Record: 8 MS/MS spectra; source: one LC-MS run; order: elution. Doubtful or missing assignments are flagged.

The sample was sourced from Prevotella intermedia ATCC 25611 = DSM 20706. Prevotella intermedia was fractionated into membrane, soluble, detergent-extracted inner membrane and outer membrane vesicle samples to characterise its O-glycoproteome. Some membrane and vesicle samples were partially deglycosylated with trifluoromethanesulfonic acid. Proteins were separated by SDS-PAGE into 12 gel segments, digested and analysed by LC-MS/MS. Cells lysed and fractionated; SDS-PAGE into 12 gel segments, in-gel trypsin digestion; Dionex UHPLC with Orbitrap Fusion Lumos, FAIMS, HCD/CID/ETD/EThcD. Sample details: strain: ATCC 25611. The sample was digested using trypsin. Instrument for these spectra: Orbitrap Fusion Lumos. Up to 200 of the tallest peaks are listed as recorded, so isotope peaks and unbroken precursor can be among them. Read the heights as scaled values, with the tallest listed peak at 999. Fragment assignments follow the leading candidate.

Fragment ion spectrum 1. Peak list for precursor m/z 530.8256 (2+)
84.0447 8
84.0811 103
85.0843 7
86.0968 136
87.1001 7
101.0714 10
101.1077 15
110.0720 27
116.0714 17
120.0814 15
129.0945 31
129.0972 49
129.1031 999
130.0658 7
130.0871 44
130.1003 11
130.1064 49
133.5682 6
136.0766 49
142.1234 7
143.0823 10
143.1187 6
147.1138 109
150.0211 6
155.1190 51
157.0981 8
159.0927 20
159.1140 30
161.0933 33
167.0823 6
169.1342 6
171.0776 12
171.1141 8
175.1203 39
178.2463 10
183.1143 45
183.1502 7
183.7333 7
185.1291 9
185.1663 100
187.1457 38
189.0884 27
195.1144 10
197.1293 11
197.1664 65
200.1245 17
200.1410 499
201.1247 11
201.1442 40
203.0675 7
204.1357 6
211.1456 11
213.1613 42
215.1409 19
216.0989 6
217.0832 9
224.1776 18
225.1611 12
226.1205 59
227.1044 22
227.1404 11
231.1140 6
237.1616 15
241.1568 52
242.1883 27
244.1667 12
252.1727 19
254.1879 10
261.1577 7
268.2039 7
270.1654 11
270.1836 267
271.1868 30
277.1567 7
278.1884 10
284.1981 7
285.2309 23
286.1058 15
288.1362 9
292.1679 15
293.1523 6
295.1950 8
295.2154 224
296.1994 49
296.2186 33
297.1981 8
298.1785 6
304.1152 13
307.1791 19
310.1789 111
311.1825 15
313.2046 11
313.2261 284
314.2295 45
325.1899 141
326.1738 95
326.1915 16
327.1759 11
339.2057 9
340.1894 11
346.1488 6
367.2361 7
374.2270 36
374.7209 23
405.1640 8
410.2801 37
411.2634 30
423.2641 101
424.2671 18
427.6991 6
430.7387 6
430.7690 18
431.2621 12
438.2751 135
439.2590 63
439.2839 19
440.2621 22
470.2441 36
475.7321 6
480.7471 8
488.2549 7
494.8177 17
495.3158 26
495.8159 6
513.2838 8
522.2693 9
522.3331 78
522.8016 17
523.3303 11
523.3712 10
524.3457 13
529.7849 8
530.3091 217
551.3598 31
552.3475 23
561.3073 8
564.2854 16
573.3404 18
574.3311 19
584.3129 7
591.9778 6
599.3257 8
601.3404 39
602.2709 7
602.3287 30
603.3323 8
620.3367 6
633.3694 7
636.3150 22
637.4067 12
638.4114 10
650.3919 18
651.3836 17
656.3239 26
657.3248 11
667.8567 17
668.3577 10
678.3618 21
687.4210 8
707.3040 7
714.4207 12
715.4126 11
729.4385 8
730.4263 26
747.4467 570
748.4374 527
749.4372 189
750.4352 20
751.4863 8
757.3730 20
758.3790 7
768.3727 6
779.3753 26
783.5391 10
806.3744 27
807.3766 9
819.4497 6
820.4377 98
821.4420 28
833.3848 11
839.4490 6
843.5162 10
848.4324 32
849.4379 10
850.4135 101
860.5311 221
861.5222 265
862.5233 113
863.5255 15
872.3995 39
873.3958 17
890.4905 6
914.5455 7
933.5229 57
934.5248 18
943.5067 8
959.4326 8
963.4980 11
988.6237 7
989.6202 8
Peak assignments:
129.10 → y1-H2O
747.45 → y6
200.14 → b2
313.23 → b3
295.22 → b3-H2O
860.53 → y7
325.19 → internal-PQV
86.10 → imm L/I
438.28 → internal-LPQV
310.18 → y2
147.11 → y1
84.08 → imm K-NH3
423.26 → y3
522.33 → y4
296.20 → b3-NH3
136.08 → imm Y
183.11 → b2-NH3
314.23 → b3 M+1
130.09 → y1-NH3
201.14 → b2 M+1
601.34 → internal-PQVIY
410.28 → b4
374.23 → y6++
296.22 → b3-H2O M+1
730.43 → y6-NH3
495.32 → y8++ M+1
285.23 → a3
650.39 → y5
430.77 → y7++
424.27 → y3 M+1
494.82 → y8++
326.19 → internal-PQV M+1
311.18 → y2 M+1
101.11 → imm K
292.17 → y2-H2O
637.41 → b6
197.13 → b4-NH3++
101.07 → imm Q
638.41 → b6 M+1
339.21 → internal-LPQ
84.04 → imm Q-NH3
989.62 → y8 M+1
261.16 → b5-NH3++
633.37 → y5-NH3
85.08 → imm K-NH3 M+1
988.62 → y8
87.10 → imm L/I M+1
367.24 → b7-NH3++
495.82 → y8++ M+2
293.15 → y2-NH3
Best hit: AKLPQVIYK selected as M+1
Certainty: moderate
Next best: AKLPQ[Deamidated]VIYK - very weak
The extra dalton could be deamidation or an isotope peak.

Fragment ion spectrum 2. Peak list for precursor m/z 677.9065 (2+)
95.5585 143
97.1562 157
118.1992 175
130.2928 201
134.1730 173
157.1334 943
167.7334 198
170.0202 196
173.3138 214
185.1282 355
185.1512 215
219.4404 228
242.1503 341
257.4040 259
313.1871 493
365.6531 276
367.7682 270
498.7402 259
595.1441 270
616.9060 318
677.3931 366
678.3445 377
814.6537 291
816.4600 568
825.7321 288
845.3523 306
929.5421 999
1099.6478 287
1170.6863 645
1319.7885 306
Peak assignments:
929.54 → y8
157.13 → a2
1170.69 → y11
816.46 → y7
313.19 → b4
185.13 → b2
242.15 → internal-IAG
1099.65 → y10
Best hit: AIAGILE[Methyl]NGNLKK
Certainty: very weak
Next best: none

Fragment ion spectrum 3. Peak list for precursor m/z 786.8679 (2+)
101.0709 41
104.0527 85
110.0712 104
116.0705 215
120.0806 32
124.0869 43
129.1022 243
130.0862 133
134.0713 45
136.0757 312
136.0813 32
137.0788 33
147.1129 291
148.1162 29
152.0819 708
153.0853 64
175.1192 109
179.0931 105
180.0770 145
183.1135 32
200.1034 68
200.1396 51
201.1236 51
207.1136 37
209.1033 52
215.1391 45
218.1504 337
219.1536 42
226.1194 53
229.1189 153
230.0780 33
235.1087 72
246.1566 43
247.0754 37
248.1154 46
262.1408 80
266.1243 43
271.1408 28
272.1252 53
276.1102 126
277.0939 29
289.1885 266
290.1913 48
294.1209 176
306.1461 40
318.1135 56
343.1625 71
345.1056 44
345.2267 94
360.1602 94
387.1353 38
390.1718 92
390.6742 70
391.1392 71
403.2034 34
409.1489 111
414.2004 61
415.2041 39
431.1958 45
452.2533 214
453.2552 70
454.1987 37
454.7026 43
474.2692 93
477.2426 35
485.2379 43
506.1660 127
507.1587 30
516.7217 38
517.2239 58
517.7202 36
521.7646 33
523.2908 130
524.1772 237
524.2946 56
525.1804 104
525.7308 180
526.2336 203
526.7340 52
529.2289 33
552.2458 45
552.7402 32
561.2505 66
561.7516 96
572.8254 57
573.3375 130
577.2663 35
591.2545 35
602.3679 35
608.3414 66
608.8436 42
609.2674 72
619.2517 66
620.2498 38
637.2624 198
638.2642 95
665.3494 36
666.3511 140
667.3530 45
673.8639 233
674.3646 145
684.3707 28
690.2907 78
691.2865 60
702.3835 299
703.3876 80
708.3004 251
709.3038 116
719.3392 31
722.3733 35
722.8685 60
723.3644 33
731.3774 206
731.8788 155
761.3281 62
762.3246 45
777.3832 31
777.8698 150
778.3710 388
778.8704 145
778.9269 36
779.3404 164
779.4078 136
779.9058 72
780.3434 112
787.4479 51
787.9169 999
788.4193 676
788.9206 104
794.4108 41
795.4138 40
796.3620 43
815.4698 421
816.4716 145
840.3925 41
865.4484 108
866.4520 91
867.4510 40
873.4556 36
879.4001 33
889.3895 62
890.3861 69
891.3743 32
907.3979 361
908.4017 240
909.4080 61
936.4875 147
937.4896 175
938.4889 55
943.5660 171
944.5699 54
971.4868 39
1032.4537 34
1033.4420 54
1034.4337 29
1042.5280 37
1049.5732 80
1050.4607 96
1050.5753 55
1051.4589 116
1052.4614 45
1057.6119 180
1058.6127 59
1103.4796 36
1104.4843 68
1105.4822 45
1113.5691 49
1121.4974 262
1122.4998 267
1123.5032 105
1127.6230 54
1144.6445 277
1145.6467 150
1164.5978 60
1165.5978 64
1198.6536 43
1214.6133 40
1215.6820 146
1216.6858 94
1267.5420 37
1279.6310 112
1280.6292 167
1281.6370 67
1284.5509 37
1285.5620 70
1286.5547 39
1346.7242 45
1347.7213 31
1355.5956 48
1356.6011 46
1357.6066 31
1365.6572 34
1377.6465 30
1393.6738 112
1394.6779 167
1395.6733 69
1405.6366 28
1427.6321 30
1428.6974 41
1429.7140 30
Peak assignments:
152.08 → a1
218.15 → y2
136.08 → imm Y
147.11 → y1
1122.50 → b10 M+1
289.19 → y3
1121.50 → b10
129.10 → y1-H2O
452.25 → y4
526.23 → b9++ M+1
525.73 → b9++
294.12 → b2
1280.63 → y12 M+1
1394.68 → y13 M+1
777.87 → p-H2O++
180.08 → b1
130.09 → y1-NH3
523.29 → y5
276.11 → b2-H2O
1051.46 → b9 M+1
1279.63 → y12
1393.67 → y13
409.15 → b3
1123.50 → b10 M+2
110.07 → imm H
1050.46 → b9
391.14 → b3-H2O
453.26 → y4 M+1
1395.67 → y13 M+2
1281.64 → y12 M+2
561.25 → b10++
153.09 → a1 M+1
1165.60 → y11 M+1
1164.60 → y11
517.22 → b9-NH3++
524.29 → y5 M+1
526.73 → b9++ M+2
200.14 → y2-H2O
201.12 → y2-NH3
1355.60 → b12
290.19 → y3 M+1
1356.60 → b12 M+1
552.25 → b10-H2O++
1052.46 → b9 M+2
266.12 → a2
219.15 → y2 M+1
101.07 → imm Q
306.15 → internal-AYA
516.72 → b9-H2O++
1267.54 → b11-NH3
1284.55 → b11
1103.48 → b10-H2O
1032.45 → b9-H2O
137.08 → imm Y M+1
552.74 → b10-NH3++
1357.61 → b12 M+2
148.12 → y1 M+1
277.09 → b2-NH3
271.14 → internal-AAQ
Best hit: [Acetyl]-HNDEIAAQEAYAAK
Certainty: strong
Next best: none

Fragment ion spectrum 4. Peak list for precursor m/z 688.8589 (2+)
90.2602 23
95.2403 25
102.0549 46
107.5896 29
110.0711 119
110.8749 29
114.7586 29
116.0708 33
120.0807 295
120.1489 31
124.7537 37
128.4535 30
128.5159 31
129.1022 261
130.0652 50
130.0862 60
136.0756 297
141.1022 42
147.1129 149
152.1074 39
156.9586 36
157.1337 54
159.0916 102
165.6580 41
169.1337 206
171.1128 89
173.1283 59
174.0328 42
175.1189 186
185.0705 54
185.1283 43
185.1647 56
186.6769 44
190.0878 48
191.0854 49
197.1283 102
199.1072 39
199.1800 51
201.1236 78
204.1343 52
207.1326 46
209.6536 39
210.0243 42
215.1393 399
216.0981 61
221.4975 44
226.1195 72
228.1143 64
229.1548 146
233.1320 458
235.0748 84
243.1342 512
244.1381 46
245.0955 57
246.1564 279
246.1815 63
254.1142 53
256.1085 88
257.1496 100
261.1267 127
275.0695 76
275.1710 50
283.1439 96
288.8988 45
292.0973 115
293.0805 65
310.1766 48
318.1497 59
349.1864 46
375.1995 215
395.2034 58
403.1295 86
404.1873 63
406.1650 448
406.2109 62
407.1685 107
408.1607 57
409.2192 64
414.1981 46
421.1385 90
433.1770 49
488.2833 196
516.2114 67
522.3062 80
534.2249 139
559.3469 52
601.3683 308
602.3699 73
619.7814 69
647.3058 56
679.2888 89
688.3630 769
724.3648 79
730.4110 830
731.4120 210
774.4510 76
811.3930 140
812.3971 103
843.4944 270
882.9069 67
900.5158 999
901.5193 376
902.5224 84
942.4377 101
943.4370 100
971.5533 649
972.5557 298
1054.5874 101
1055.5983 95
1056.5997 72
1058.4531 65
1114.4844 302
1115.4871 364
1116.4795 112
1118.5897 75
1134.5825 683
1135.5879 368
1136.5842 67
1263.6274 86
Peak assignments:
900.52 → y8
730.41 → y6
1134.58 → y10
971.55 → y9
243.13 → b2
406.17 → b3
215.14 → a2
901.52 → y8 M+1
1135.59 → y10 M+1
601.37 → y5
972.56 → y9 M+1
246.16 → y2
843.49 → y7
375.20 → y3
731.41 → y6 M+1
488.28 → y4
175.12 → y1
534.22 → b5
292.10 → internal-M[Dioxidation]AG
407.17 → b3 M+1
421.14 → internal-EM[Dioxidation]AG
171.11 → internal-GI
1263.63 → y11
235.07 → internal-M[Dioxidation]A
902.52 → y8 M+2
275.07 → internal-EM[Dioxidation]-H2O
602.37 → y5 M+1
1136.58 → y10 M+2
516.21 → b5-H2O
293.08 → internal-EM[Dioxidation]
647.31 → b6
102.05 → imm E
244.14 → b2 M+1
Best hit: LEM[Dioxidation]AGIEIIEAR
Certainty: strong
Next best: none

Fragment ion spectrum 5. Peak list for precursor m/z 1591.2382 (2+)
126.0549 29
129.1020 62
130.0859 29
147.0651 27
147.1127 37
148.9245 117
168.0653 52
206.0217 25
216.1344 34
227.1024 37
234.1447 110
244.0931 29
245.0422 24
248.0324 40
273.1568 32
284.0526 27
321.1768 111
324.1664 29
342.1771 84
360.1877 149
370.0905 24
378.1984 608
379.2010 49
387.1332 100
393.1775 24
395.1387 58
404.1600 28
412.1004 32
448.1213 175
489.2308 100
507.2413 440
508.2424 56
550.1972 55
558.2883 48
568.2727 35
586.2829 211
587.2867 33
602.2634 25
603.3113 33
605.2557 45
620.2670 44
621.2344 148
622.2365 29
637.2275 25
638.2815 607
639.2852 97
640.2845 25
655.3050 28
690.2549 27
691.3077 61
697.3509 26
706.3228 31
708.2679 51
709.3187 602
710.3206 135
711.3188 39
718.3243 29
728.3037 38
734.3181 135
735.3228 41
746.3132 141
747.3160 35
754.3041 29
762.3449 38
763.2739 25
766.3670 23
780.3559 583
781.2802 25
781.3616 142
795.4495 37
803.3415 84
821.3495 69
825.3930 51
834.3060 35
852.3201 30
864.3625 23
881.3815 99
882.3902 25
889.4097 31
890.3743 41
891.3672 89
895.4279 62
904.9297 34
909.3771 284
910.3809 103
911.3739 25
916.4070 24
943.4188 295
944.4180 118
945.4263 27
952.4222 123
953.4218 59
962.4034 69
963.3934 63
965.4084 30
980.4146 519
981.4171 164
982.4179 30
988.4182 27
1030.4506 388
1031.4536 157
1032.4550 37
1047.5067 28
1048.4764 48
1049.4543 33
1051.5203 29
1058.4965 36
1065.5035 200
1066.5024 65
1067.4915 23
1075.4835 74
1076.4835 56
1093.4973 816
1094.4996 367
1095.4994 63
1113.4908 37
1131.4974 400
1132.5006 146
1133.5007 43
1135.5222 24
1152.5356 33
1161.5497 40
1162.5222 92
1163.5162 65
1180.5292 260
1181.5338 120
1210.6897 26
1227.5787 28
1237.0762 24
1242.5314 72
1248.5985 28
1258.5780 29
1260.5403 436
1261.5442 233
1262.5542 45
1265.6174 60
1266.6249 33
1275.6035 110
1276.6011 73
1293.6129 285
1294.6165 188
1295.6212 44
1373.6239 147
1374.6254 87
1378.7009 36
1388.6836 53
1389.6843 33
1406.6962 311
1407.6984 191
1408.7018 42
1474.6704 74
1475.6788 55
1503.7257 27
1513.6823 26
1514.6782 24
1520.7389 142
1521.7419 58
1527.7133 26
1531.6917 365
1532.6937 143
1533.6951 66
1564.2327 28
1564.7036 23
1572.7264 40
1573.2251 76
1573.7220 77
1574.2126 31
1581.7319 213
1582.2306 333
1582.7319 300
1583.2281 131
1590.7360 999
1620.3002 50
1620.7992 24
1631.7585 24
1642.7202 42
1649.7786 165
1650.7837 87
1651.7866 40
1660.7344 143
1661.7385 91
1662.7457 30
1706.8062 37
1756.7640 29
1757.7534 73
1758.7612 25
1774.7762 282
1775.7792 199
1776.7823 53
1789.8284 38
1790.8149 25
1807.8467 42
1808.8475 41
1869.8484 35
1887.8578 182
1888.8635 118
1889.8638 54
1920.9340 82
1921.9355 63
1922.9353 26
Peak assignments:
1590.74 → p++
1093.50 → b10
378.20 → y4
638.28 → y6
709.32 → y7
780.36 → y8
980.41 → b9
507.24 → y5
1260.54 → y12
1131.50 → y11
1030.45 → y10
1094.50 → b10 M+1
1531.69 → y15
1582.23 → p-H2O++ M+1
1406.70 → b13
1582.73 → p-H2O++ M+2
943.42 → y9
1293.61 → b12
909.38 → b8
1774.78 → y17
1180.53 → b11
1261.54 → y12 M+1
1581.73 → p-H2O++
586.28 → b6
1065.50 → a10
1775.78 → y17 M+1
1407.70 → b13 M+1
1294.62 → b12 M+1
1887.86 → y18
1649.78 → b15
981.42 → b9 M+1
1031.45 → y10 M+1
360.19 → b4
621.23 → internal-PEC[Carbamidomethyl]YA
1373.62 → y13
1132.50 → y11 M+1
1532.69 → y15 M+1
1660.73 → y16
1520.74 → b14
781.36 → y8 M+1
746.31 → b7
710.32 → y7 M+1
734.32 → internal-PEC[Carbamidomethyl]YAI
1583.23 → p-H2O++ M+3
952.42 → a9
1181.53 → b11 M+1
944.42 → y9 M+1
1888.86 → y18 M+1
321.18 → y3
234.14 → y2
1275.60 → b12-H2O
910.38 → b8 M+1
387.13 → internal-PEC[Carbamidomethyl]
489.23 → y5-H2O
881.38 → a8
639.29 → y6 M+1
1162.52 → b11-H2O
1661.74 → y16 M+1
891.37 → b8-H2O
1374.63 → y13 M+1
1650.78 → b15 M+1
342.18 → b4-H2O
1920.93 → b18
1075.48 → b10-H2O
1474.67 → y14
1757.75 → y17-NH3
1276.60 → b12-H2O M+1
1242.53 → y12-H2O
962.40 → b9-H2O
1533.70 → y15 M+2
1066.50 → a10 M+1
1163.52 → b11-H2O M+1
963.39 → b9-NH3
1921.94 → b18 M+1
1095.50 → b10 M+2
129.10 → y1-H2O
895.43 → b17-H2O++
691.31 → y7-H2O
1265.62 → a12
953.42 → a9 M+1
1521.74 → b14 M+1
395.14 → internal-C[Carbamidomethyl]YA
508.24 → y5 M+1
1076.48 → b10-H2O M+1
1475.68 → y14 M+1
550.20 → internal-PEC[Carbamidomethyl]Y
1889.86 → y18 M+2
1776.78 → y17 M+2
1388.68 → b13-H2O
825.39 → b15++
379.20 → y4 M+1
558.29 → a6
1262.55 → y12 M+2
1295.62 → b12 M+2
620.27 → y6-H2O
1133.50 → y11 M+2
1642.72 → y16-H2O
1807.85 → b17
1408.70 → b13 M+2
1808.85 → b17 M+1
735.32 → internal-PEC[Carbamidomethyl]YAI M+1
1651.79 → b15 M+2
711.32 → y7 M+2
728.30 → b7-H2O
762.34 → y8-H2O
1789.83 → b17-H2O
1706.81 → b16
1032.46 → y10 M+2
227.10 → internal-PE
1113.49 → y11-H2O
147.11 → y1
1378.70 → a13
1869.85 → y18-H2O
568.27 → b6-H2O
747.32 → b7 M+1
216.13 → y2-H2O
1266.62 → a12 M+1
1152.54 → a11
587.29 → b6 M+1
1389.68 → b13-H2O M+1
273.16 → b3
982.42 → b9 M+2
1662.75 → y16 M+2
1756.76 → y17-H2O
622.24 → internal-PEC[Carbamidomethyl]YA M+1
130.09 → y1-NH3
244.09 → internal-NE
1227.58 → b23-H2O++
1503.73 → b14-NH3
945.43 → y9 M+2
1513.68 → y15-H2O
1922.94 → b18 M+2
882.39 → a8 M+1
640.28 → y6 M+2
1758.76 → y17-NH3 M+1
393.18 → internal-SYAA
1631.76 → b15-H2O
1514.68 → y15-H2O M+1
Best hit: KGSSPEC[Carbamidomethyl]YAISLLNEGTIETSYAAMEGSSK selected as M+1
Certainty: very strong
Next best: none

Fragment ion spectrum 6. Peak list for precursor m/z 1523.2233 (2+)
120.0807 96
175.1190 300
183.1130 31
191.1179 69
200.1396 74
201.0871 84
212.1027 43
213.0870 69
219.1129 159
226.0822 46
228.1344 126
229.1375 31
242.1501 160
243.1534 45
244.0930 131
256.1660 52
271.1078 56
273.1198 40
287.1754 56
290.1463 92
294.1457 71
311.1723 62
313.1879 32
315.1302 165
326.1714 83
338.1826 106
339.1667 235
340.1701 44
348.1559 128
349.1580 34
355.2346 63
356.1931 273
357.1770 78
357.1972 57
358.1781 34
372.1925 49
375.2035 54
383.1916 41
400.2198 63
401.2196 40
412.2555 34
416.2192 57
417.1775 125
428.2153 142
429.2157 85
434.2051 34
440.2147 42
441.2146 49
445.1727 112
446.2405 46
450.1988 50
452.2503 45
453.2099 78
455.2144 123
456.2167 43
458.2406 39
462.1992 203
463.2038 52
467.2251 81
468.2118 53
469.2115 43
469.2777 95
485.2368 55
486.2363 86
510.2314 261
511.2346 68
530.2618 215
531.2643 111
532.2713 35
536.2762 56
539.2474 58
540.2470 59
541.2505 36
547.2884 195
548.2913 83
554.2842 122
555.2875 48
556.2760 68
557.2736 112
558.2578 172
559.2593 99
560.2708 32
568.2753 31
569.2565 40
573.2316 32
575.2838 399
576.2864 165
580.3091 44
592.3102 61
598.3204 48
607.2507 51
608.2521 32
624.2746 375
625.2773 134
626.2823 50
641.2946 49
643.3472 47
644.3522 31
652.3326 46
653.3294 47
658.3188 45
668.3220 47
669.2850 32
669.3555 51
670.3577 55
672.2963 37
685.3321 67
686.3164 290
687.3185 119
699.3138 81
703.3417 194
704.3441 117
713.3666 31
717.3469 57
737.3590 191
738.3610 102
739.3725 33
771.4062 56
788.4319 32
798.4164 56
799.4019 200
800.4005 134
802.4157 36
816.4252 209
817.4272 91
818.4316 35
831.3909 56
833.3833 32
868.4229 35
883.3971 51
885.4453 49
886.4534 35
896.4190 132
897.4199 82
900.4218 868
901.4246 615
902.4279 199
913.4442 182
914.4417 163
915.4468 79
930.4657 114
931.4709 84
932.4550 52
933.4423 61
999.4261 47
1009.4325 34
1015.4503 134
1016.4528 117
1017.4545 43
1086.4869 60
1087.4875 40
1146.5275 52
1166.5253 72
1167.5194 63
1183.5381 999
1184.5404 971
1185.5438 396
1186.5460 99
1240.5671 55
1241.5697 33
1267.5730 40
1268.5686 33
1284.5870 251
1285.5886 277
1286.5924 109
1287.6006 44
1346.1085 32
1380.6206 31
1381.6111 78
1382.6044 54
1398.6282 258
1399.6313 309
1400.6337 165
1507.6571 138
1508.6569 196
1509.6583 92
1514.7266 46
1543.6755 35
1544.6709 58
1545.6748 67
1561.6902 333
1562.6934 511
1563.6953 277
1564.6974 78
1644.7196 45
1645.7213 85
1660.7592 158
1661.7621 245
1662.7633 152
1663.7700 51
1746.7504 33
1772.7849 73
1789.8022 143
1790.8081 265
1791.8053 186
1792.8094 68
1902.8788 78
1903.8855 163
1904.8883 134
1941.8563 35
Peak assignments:
175.12 → y1
338.18 → y2
120.08 → imm F
467.23 → y3
699.31 → y5
355.23 → b4
1146.53 → y19++
256.17 → b3
450.20 → y3-NH3
412.26 → b5
1746.75 → y14
1346.11 → y23++
568.28 → y4
Best hit: GVVVGVQDIGFDLTHPTFYN[Deamidated]ADMTEYR
Certainty: weak
Next best: GVVVGVQDIGFDLTHPTFYNADMTEYR selected as M+1 - very weak; AWSPENKGSNIPRVQSQDQYTNAPSDR - very weak

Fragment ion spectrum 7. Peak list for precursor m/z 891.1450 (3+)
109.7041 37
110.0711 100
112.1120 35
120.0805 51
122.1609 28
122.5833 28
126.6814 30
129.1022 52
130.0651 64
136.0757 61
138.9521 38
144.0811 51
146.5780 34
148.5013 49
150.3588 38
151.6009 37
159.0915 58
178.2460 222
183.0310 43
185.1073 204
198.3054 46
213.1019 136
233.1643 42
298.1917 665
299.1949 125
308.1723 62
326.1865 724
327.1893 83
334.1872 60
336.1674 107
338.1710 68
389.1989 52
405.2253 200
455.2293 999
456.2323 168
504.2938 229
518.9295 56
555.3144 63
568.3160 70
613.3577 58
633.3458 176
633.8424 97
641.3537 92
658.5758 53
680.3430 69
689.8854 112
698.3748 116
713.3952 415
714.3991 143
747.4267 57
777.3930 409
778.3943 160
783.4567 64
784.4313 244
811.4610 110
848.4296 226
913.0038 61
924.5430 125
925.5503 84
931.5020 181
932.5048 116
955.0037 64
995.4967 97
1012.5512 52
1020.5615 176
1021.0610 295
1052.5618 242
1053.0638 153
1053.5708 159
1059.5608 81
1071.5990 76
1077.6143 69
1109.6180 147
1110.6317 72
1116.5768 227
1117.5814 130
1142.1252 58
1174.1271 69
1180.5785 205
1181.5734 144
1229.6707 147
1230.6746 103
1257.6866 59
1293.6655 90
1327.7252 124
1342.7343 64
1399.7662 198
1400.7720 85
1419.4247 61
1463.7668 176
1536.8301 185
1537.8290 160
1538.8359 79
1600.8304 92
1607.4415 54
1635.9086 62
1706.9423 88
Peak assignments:
455.23 → b3
326.19 → b2
298.19 → a2
713.40 → y7-CH4SO
777.39 → y7
1021.06 → y20-CH4SO++ M+1
784.43 → y8-CH4SO
1052.56 → y20++
504.29 → internal-PVHAV
1116.58 → y11-CH4SO
848.43 → y8
1180.58 → y11
405.23 → internal-PVHA
1399.77 → y14-CH4SO
1536.83 → y15-CH4SO
931.50 → y9-CH4SO
1463.77 → y14
1020.56 → y20-CH4SO++
633.35 → b11++
456.23 → b3 M+1
778.39 → y7 M+1
1537.83 → y15-CH4SO M+1
1053.57 → y20++ M+2
1053.06 → y20++ M+1
1229.67 → y12-CH4SO
1181.57 → y11 M+1
714.40 → y7-CH4SO M+1
1117.58 → y11-CH4SO M+1
299.19 → a2 M+1
932.50 → y9-CH4SO M+1
689.89 → b12++
1230.67 → y12-CH4SO M+1
110.07 → imm H
633.84 → b11++ M+1
995.50 → y9
1600.83 → y15
641.35 → internal-PVHAVH
1293.67 → y12
1706.94 → y17-CH4SO
1400.77 → y14-CH4SO M+1
327.19 → b2 M+1
1059.56 → y10-CH4SO
1538.84 → y15-CH4SO M+2
1071.60 → b9
568.32 → b4
680.34 → y6
308.17 → b2-H2O
334.19 → internal-PVH
159.09 → imm W
389.20 → y7++
120.08 → imm F
112.11 → a1
Best hit: [Delta:H(2)C(2)]-IWEIPVHAVHGLLGQFAPSLGM[Oxidation]TR
Certainty: strong
Next best: none

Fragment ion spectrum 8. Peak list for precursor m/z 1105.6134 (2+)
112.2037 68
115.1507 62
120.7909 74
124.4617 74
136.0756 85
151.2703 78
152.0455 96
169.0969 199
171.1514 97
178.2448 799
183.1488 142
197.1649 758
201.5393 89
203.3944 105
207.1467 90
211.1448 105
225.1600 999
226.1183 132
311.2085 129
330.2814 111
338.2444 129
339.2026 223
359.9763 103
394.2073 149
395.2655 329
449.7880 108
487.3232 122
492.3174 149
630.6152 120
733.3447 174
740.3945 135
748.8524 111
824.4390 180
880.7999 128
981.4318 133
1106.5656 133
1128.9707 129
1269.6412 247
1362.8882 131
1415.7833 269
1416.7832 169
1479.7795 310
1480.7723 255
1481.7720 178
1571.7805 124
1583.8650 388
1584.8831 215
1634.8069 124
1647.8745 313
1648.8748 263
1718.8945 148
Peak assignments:
225.16 → b2
197.16 → a2
1583.87 → y15-CH4SO
395.27 → b4
1647.87 → y15
1479.78 → y13
1415.78 → y13-CH4SO
1648.87 → y15 M+1
1480.77 → y13 M+1
1269.64 → y11
339.20 → internal-IGPA
169.10 → internal-PA
824.44 → y15++
1481.77 → y13 M+2
733.34 → internal-PITEYE
1416.78 → y13-CH4SO M+1
492.32 → b5
1718.89 → y16
183.15 → internal-PI-CO
740.39 → y13++
226.12 → internal-GPA
338.24 → b3
487.32 → y5
211.14 → internal-PI
207.15 → b2-H2O
136.08 → imm Y
Best hit: [Delta:H(2)C(2)]-VVIGPAPAPITEYELM[Oxidation]IAGVK
Certainty: weak
Next best: none